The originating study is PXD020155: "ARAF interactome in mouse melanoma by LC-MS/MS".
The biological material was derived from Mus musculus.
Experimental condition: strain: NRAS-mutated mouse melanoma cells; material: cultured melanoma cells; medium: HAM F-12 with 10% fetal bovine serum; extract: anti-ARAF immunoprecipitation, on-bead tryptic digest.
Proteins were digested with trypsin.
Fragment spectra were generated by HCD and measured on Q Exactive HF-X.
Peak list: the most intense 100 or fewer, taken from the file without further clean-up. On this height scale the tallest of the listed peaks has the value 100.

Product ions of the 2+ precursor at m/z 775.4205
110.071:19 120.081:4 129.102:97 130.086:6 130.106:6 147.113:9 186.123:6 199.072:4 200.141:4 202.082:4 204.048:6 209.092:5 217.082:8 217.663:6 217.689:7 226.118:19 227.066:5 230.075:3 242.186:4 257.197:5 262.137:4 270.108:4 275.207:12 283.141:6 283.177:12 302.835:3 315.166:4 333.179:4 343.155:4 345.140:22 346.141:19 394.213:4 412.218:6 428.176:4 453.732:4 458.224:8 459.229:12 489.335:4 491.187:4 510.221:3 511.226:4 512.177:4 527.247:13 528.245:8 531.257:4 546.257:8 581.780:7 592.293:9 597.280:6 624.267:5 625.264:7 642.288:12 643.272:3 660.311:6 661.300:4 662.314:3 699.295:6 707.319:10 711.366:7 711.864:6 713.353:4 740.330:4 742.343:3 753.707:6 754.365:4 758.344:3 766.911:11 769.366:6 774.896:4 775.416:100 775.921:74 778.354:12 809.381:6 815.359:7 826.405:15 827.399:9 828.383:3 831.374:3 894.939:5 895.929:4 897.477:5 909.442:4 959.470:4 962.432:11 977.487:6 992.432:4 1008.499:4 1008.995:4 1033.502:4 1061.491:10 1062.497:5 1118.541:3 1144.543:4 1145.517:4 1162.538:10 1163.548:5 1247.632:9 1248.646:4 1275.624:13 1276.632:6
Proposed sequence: RTNAENEFVTIKK (99%)
Elemental formula: C67H112N20O22 | Theoretical neutral mass: 1548.8260 Da | Error: +0.3 ppm | Explained intensity: 48% | Cleavages seen: 6 of 12 | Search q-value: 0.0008 | Precursor neutral mass: 1548.826 Da
Fragment matches: 120.081 immonium F, 129.102 y1-H2O, 130.086 y1-NH3, 130.106 y1-H2O iso1, 147.113 y1, 257.197 y2-H2O, 275.207 y2, 489.335 y4, 531.257 b9++, 581.780 b10++, 766.911 p-NH3++, 775.416 p++, 775.921 p++ iso1, 815.359 b7, 962.432 b8, 1033.502 a9, 1061.491 b9, 1062.497 b9 iso1, 1144.543 b10-H2O, 1145.517 b10-NH3, 1162.538 b10, 1163.548 b10 iso1, 1247.632 a11, 1248.646 a11 iso1, 1275.624 b11, 1276.632 b11 iso1